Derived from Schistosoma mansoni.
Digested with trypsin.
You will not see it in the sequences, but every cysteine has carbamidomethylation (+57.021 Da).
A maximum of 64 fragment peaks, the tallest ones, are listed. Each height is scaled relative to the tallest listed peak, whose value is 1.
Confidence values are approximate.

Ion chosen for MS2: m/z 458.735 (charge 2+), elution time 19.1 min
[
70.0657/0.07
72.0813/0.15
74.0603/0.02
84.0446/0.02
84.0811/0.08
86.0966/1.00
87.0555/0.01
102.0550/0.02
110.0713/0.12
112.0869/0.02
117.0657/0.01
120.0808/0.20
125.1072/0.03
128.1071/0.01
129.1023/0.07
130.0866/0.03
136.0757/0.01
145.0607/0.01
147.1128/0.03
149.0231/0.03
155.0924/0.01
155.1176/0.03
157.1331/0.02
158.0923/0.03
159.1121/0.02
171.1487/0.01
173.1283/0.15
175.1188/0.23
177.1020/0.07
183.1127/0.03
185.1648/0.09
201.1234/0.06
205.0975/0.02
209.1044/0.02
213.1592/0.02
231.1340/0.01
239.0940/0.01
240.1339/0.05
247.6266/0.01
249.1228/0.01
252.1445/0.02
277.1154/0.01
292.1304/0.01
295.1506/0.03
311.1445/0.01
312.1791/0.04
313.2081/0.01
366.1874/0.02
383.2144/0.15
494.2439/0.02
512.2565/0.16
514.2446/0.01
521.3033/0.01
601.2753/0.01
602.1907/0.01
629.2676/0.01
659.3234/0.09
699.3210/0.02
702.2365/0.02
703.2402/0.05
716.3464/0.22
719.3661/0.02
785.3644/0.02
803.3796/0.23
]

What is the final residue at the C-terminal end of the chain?
Residue: arginine (R).

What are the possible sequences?
LSGFEAHR - confident, 99%

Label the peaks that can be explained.
- 84.0446: Imm-E-H2O
- 86.0966: Imm-L/I
- 102.0550: Imm-E
- 110.0713: Imm-H
- 112.0869: Imm-R-NH3
- 117.0657: internal-SG-CO
- 120.0808: Imm-F
- 145.0607: internal-SG
- 158.0923: y1-NH3
- 173.1283: a2
- 175.1188: y1
- 177.1020: internal-GF-CO
- 183.1127: b2-H2O
- 201.1234: b2
- 205.0975: internal-GF
- 209.1044: internal-AH
- 240.1339: b3-H2O
- 247.6266: y4-H2O²⁺
- 249.1228: internal-FE-CO
- 277.1154: internal-FE
- 292.1304: internal-SGF
- 295.1506: y2-NH3
- 312.1791: y2
- 366.1874: y3-NH3
- 383.2144: y3
- 494.2439: y4-H2O
- 512.2565: y4
- 659.3234: y5
- 699.3210: y6-NH3
- 716.3464: y6
- 785.3644: y7-H2O
- 803.3796: y7

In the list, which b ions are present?
b2.

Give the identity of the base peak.
Peak m/z 86.0966 -> Imm-L/I: the immonium ion of leucine or isoleucine.

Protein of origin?
L-lactate dehydrogenase (G4VQZ5), residues 150 to 157 (shared; other genes: 1).

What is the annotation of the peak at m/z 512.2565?
m/z 512.2565 is due to y4, that is, the last 4 residues (EAHR), charge 1+.